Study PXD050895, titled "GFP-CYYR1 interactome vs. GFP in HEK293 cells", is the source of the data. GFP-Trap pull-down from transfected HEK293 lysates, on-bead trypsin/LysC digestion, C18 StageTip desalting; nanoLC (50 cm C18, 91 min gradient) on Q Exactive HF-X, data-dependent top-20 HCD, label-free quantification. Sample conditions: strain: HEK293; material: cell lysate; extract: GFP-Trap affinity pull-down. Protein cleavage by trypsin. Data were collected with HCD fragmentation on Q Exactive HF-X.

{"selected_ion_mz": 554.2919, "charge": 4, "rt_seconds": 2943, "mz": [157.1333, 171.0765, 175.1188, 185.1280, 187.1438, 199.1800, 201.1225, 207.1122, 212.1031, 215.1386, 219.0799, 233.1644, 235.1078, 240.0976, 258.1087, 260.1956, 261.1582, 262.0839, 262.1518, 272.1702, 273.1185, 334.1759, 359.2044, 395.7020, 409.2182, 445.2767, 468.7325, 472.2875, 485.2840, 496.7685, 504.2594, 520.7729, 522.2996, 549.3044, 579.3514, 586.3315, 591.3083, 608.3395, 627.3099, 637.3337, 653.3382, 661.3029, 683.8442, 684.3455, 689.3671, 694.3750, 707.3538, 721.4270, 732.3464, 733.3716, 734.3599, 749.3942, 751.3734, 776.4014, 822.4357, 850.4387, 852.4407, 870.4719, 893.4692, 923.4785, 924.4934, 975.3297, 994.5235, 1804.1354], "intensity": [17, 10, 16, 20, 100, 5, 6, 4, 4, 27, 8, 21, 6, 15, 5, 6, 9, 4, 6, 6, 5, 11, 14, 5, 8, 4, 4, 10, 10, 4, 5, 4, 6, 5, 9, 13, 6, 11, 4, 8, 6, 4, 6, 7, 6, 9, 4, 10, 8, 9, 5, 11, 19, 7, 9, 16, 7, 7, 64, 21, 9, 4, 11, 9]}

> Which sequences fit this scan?
LFLDSKHPGHYAVYNLSPR
Chance of being right: 99%
Also possible: none

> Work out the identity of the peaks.
175.1188: y1 | 233.1644: a2 | 261.1582: b2 | 272.1702: y2 | 359.2044: y3 | 472.2875: y4 | 504.2594: y13+++ | 586.3315: y5 | 683.8442: b12++ | 684.3455: b12++ isotope | 733.3716: b13++ | 749.3942: y6
Probably co-isolated: TIAQDYGVLK, charge 2, m/z 554.31; its peaks: 215.1386: b2 | 260.1956: y2 | 579.3514: y5 | 694.3750: y6 | 822.4357: y7 | 893.4692: y8